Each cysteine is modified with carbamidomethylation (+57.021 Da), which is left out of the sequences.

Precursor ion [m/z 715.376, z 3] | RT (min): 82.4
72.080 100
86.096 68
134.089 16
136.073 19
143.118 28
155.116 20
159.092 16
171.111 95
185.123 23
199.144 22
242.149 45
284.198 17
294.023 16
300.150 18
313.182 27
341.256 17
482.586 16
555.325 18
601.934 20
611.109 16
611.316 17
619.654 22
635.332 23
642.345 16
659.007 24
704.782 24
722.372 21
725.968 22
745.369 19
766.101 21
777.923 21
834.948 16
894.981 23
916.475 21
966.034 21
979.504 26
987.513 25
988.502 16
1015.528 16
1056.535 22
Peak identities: y14++ at 834.948; y15++ +Y at 916.475; y17++ +AA at 987.513; b2 +VA at 171.111; b3 +A at 242.149; b4 +A at 313.182; a2 at 143.118; KIV internal at 341.256; imm V at 72.080; imm L/I at 86.096
Peptide: VAAAYDCKIVEGVLSHQLK[Carbamyl] [less likely, 25%]; else none of these [more likely than not, 75%]

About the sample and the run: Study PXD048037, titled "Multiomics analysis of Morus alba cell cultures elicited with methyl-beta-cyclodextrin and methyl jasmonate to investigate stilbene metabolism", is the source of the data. Species sampled: Morus alba. Sample details: material: suspension culture cells; extract: total protein, phenol extraction, tryptic digest. Digestion was done with trypsin. Acquisition details: instrument 6550 iFunnel Q-TOF LC/MS, fragmentation CID.